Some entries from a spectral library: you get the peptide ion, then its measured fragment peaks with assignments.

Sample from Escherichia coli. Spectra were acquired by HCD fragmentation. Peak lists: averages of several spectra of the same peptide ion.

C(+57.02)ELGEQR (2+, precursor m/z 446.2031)
70.066	52	?
72.082	37	?
73.048	23	?
74.061	9	?
84.045	24	Imm-E-H2O
84.082	46	?
86.097	100	Imm-L/I
87.056	10	?
88.040	10	?
91.058	20	?
101.072	44	Imm-Q
102.056	12	Imm-E
104.053	7	?
110.072	48	?
112.088	7	Imm-R-NH3
116.017	8	?
120.081	9	?
129.066	11	?
129.103	55	?
130.087	18	?
131.082	7	?
133.043	53	a1
136.076	17	?
144.012	11	?
147.113	26	?
149.045	13	?
157.134	6	?
158.093	9	y1-NH3
159.077	6	?
161.038	9	?
167.056	12	?
171.077	15	?
173.129	15	?
175.119	56	y1
181.061	7	?
197.129	8	?
199.054	23	?
199.072	28	?
227.049	9	?
244.075	11	?
245.059	6	?
246.157	11	?
262.086	79	a2
272.070	8	b2-H2O
272.173	11	?
273.054	9	?
286.151	9	y2-NH3
290.081	71	b2
303.178	47	y2
341.019	6	?
342.019	15	?
359.029	31	?
360.030	86	?
361.026	11	?
403.166	9	b3
432.219	8	y3
437.199	14	prec-H2O++
437.694	7	prec-NH3++
489.243	91	y4
569.305	10	?
602.327	94	y5
604.316	15	?
713.359	7	y6-H2O
731.370	14	y6
Confidence: 0.99

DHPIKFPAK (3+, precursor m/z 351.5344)
101.108	2	Imm-K
110.072	25	Imm-H
120.081	81	Imm-F
129.102	100	y1-H2O
130.087	29	y1-NH3
136.076	15	?
136.087	5	?
141.102	14	PA-CO internal
143.118	39	?
147.113	52	y1
158.105	15	y3++
166.061	6	?
169.097	14	PA internal
171.113	12	?
173.129	5	?
175.119	15	?
180.077	5	?
183.149	30	PI-CO internal
187.108	6	?
187.144	12	?
190.061	3	?
197.129	4	?
199.181	9	?
200.139	6	y2-H2O
201.124	7	y2-NH3
207.088	3	?
208.072	5	?
211.144	12	PI internal
217.134	5	FP-CO internal
218.150	28	y2
225.098	25	a2
228.171	3	?
231.149	5	?
231.639	4	y4++
235.083	11	b2-H2O
235.119	3	HP internal
236.067	19	?
242.186	4	IK internal
245.128	6	FP internal
253.093	83	b2
258.160	3	?
260.197	10	?
263.114	5	?
297.192	4	y3-H2O
315.203	58	y3
332.135	4	b3-H2O
339.239	12	PIK internal
355.703	3	?
360.695	4	b6-H2O++
400.755	5	y7++
435.235	7	a4
444.261	3	y4-H2O
458.312	6	?
462.272	14	y4
463.228	7	b4
468.297	8	?
590.365	8	y5
703.451	4	y6
Confidence: 0.99

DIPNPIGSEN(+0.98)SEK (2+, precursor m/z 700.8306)
101.072	4	?
106.824	5	?
110.072	8	?
115.087	4	?
120.081	8	?
125.071	4	?
129.103	19	y1-H2O
130.087	6	y1-NH3
136.076	9	?
147.077	4	?
147.113	15	y1
167.082	16	?
169.098	4	?
175.120	8	?
183.114	3	?
183.150	12	?
184.109	21	?
195.077	5	?
197.129	4	?
199.181	5	?
201.124	43	a2
213.107	6	?
215.140	8	?
217.119	7	?
226.119	9	?
227.176	13	?
229.119	7	b2
229.156	4	?
230.114	11	?
243.135	8	?
244.130	18	?
260.197	20	?
282.182	5	?
300.157	8	?
309.156	6	PNP internal
314.172	13	?
356.220	7	?
359.195	4	?
363.187	13	y3
371.194	8	?
375.225	12	?
377.220	5	?
394.247	4	?
405.215	4	?
409.246	4	?
455.291	6	?
473.245	17	?
478.214	13	y4
481.228	27	y9++
538.250	6	y10++
586.776	28	y11++
599.268	10	PIGSEN(+0.98) internal
607.259	4	y5
682.366	6	?
694.289	7	y6
751.312	42	y7
803.402	7	?
810.365	4	?
864.396	9	y8
943.437	9	y9-H2O
961.449	100	y9
1075.491	9	y10
1086.470	4	?
1172.545	14	y11
Confidence: 0.99

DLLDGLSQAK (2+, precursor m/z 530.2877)
74.061	3	?
79.817	2	?
84.045	3	Imm-Q-NH3
84.081	2	Imm-K-NH3
86.097	75	Imm-L/I
88.040	2	a1
101.071	3	Imm-Q
102.055	2	?
104.053	6	?
110.072	10	?
120.081	7	?
124.667	2	?
124.680	4	?
124.689	5	?
124.696	4	?
124.702	2	?
124.707	4	?
124.716	4	?
124.726	3	?
124.735	2	?
129.102	4	y1-H2O
130.086	2	y1-NH3
136.076	7	?
141.102	4	?
143.118	2	?
147.113	5	y1
169.097	3	?
175.119	8	?
183.113	6	?
185.165	2	?
187.108	3	?
199.180	2	?
201.123	100	a2
213.160	2	?
214.440	2	?
215.103	3	?
216.098	4	SQ internal
218.150	6	y2
229.118	41	b2
232.140	4	?
253.093	2	?
260.196	2	?
287.134	2	SQA internal
296.197	2	?
301.789	2	?
318.181	3	?
328.197	2	y3-H2O
329.181	3	y3-NH3
342.203	2	b3
346.208	3	y3
371.192	2	?
432.246	2	?
433.240	11	y4
492.241	2	?
546.321	2	y5
572.266	2	?
603.345	19	y6
607.267	2	?
635.310	2	?
644.397	3	?
700.360	2	y7-H2O
715.434	2	?
718.372	26	y7
831.456	11	y8
Confidence: 0.99

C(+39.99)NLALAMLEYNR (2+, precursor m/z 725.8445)
101.072	10	?
102.056	10	Imm-E
104.053	16	Imm-M
110.072	13	?
115.087	8	?
120.081	80	?
129.103	36	?
130.087	14	?
136.076	72	Imm-Y
143.118	8	?
147.113	23	?
157.134	13	?
159.092	16	?
169.098	9	?
169.134	13	?
171.113	10	?
175.120	36	y1
183.150	13	?
185.165	7	?
187.107	12	?
187.145	7	?
191.118	12	?
197.129	17	?
199.181	12	?
201.124	10	?
204.135	11	?
210.026	10	?
211.145	11	?
215.140	11	?
217.137	7	?
219.114	7	?
226.119	10	?
227.176	8	?
228.135	11	NL internal
242.150	7	?
249.160	10	?
250.119	7	?
258.054	12	b2
272.135	7	y2-NH3
289.163	8	y2
296.198	7	?
334.141	8	?
341.220	9	?
343.144	42	a3
371.139	100	b3
442.177	87	b4
452.227	21	y3
555.260	22	b5
581.269	21	y4
605.300	7	?
626.297	12	b6
627.310	11	?
694.354	29	y5
775.410	7	?
787.362	11	?
816.453	7	?
825.394	47	y6
827.390	8	?
887.488	7	?
896.431	74	y7
1009.516	35	y8
1060.535	7	?
1080.556	13	y9
1175.583	7	?
Confidence: 0.99